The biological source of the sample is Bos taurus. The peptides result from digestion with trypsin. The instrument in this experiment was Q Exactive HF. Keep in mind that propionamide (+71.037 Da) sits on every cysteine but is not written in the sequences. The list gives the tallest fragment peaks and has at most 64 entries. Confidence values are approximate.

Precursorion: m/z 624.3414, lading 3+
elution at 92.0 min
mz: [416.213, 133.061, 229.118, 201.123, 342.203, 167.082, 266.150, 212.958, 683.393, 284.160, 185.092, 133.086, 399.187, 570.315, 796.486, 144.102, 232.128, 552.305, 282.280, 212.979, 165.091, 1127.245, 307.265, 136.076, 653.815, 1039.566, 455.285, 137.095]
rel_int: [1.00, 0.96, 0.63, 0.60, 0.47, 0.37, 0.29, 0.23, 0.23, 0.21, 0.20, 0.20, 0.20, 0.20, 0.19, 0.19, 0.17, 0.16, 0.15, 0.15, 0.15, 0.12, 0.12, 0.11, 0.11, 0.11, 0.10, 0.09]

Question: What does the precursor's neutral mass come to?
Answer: 1870.002 Da, the result of (m/z minus 1.00728) times 3.

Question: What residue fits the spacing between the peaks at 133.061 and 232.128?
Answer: Gap 99.067: valine (V), residue mass 99.068.

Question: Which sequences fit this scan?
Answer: {"DLLLDLIADGLFGVPSVN": "very strong"}

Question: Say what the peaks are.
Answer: 133.06 [y1]; 232.13 [y2]; 416.21 [y4]; 229.12 [b2]; 342.20 [b3]; 455.29 [b4]; 570.32 [b5]; 683.39 [b6]; 796.49 [b7]; 1039.57 [b10]; 399.19 [y4-NH3]; 552.31 [b5-H2O]; 201.12 [a2]; 167.08 [PS-H2O internal]; 185.09 [PS internal]; 266.15 [VPS-H2O internal]; 284.16 [VPS internal]